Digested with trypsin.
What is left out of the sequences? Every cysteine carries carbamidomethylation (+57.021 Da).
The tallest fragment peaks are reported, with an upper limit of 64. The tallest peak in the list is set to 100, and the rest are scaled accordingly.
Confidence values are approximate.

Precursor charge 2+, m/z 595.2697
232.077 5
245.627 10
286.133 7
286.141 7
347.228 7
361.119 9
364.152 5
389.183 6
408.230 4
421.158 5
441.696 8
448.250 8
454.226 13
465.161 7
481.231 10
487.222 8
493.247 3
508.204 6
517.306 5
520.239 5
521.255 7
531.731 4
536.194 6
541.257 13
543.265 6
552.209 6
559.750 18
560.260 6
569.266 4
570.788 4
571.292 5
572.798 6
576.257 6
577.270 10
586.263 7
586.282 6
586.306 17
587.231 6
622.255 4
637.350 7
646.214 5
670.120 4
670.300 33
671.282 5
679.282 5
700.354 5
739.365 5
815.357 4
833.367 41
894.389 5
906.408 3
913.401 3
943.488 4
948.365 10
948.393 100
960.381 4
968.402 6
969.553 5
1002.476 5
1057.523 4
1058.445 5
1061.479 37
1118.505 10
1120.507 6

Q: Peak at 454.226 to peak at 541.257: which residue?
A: Gap of 87.031 observed, consistent with residue mass 87.032 for serine (S).

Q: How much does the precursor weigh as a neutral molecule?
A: Multiplying (m/z − 1.00728) by 2 gives a neutral mass of 1188.525 Da.

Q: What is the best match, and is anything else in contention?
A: AGIDYESSYGK (near certain)

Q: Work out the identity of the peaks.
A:
454.226 y4
541.257 y5
670.300 y6
833.367 y7
948.393 y8
1061.479 y9
1118.505 y10
559.750 y10++
520.239 b5
815.357 y7-H2O
968.402 b9-H2O
586.263 precursor-H2O++
286.141 int GID

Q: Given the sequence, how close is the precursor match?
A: Calc. m/z 595.2722, error -4.2 ppm.